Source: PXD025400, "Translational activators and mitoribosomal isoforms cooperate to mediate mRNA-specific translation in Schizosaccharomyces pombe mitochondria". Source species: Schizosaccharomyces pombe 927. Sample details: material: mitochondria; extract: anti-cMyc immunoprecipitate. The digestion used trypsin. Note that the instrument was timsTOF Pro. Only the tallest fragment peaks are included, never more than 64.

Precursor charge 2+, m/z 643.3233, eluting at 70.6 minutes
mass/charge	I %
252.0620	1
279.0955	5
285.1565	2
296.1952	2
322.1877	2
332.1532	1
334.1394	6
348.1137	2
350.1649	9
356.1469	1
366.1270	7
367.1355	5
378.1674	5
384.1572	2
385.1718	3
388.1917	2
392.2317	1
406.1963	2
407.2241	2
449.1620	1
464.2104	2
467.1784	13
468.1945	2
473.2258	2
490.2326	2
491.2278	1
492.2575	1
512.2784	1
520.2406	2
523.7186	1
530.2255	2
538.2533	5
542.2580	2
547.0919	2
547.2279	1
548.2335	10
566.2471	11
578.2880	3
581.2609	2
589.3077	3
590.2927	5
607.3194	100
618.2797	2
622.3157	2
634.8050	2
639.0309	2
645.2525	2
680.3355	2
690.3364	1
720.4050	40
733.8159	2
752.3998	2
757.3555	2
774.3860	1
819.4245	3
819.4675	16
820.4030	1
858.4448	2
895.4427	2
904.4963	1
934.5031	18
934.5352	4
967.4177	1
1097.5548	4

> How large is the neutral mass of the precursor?
Computed: 1284.632 Da. Method: (m/z − 1.00728) × 2.

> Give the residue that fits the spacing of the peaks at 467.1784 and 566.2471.
The gap is 99.0687, which matches valine (V), residue mass 99.0684.

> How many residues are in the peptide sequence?
11 residues.

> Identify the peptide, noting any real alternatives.
1. TSYDVLPTSFR | 99%

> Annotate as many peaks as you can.
y2+ 322.1877, y5+ 607.3194, y6+ 720.4050, y7+ 819.4675, y8+ 934.5031, y9+ 1097.5548, b4+ 467.1784, b5+ 566.2471, y4-H2O+ 492.2575, y5-H2O+ 589.3077, y5-NH3+ 590.2927, b3-H2O+ 334.1394, b4-H2O+ 449.1620, b5-H2O+ 548.2335, a5+ 538.2533, precursor-NH3++ 634.8050, int. YD 279.0955, int. SYD 366.1270, int. YDV 378.1674

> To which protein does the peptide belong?
5'-AMP-activated protein kinase subunit gamma (cbs2, Q10343), residues 23 to 33.

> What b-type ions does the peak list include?
b4 and b5.

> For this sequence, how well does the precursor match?
With a calculated m/z of 643.3248, the error comes to -2.3 ppm.

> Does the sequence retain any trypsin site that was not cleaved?
There are none.